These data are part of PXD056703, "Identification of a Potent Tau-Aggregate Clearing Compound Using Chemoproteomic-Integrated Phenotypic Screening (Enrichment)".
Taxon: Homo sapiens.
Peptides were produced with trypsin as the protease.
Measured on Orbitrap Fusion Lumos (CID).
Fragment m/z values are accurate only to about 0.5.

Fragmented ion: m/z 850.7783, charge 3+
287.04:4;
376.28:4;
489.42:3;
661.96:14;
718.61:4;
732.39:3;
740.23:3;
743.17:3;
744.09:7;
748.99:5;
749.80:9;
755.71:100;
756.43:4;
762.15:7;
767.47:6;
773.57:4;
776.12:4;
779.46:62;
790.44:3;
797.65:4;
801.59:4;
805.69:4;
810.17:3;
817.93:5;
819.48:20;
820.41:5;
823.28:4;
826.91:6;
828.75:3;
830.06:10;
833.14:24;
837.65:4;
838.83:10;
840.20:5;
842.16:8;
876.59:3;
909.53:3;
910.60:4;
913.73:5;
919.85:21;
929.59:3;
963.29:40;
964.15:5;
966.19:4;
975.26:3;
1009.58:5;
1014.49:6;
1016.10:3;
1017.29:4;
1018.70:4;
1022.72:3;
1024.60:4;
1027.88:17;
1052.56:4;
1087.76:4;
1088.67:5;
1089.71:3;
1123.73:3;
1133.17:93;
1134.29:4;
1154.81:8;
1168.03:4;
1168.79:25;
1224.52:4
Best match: SQAPLESSLDSLGDVFLDSGRK[TMT6plex], probability 75%; else none of these, probability 25%
Matched peaks:
287.04:4 <b3>;
376.28:4 <y1>;
489.42:3 <none>;
661.96:14 <y10^2+>;
718.61:4 <y11^2+>;
732.39:3 <none>;
740.23:3 <none>;
743.17:3 <none>;
744.09:7 <none>;
748.99:5 <none>;
749.80:9 <none>;
755.71:100 <y19^3+>;
756.43:4 <none>;
762.15:7 <y12^2+>;
767.47:6 <none>;
773.57:4 <none>;
776.12:4 <none>;
779.46:62 <y20^3+>;
790.44:3 <none>;
797.65:4 <none>;
801.59:4 <none>;
805.69:4 <none>;
810.17:3 <none>;
817.93:5 <none>;
819.48:20 <y13^2+>;
820.41:5 <none>;
823.28:4 <none>;
826.91:6 <none>;
828.75:3 <none>;
830.06:10 <none>;
833.14:24 <none>;
837.65:4 <none>;
838.83:10 <none>;
840.20:5 <none>;
842.16:8 <none>;
876.59:3 <none>;
909.53:3 <none>;
910.60:4 <none>;
913.73:5 <none>;
919.85:21 <y15^2+>;
929.59:3 <none>;
963.29:40 <y16^2+>;
964.15:5 <none>;
966.19:4 <none>;
975.26:3 <none>;
1009.58:5 <none>;
1014.49:6 <none>;
1016.10:3 <none>;
1017.29:4 <none>;
1018.70:4 <none>;
1022.72:3 <none>;
1024.60:4 <none>;
1027.88:17 <y17^2+>;
1052.56:4 <none>;
1087.76:4 <none>;
1088.67:5 <none>;
1089.71:3 <none>;
1123.73:3 <none>;
1133.17:93 <none>;
1134.29:4 <none>;
1154.81:8 <none>;
1168.03:4 <none>;
1168.79:25 <none>;
1224.52:4 <none>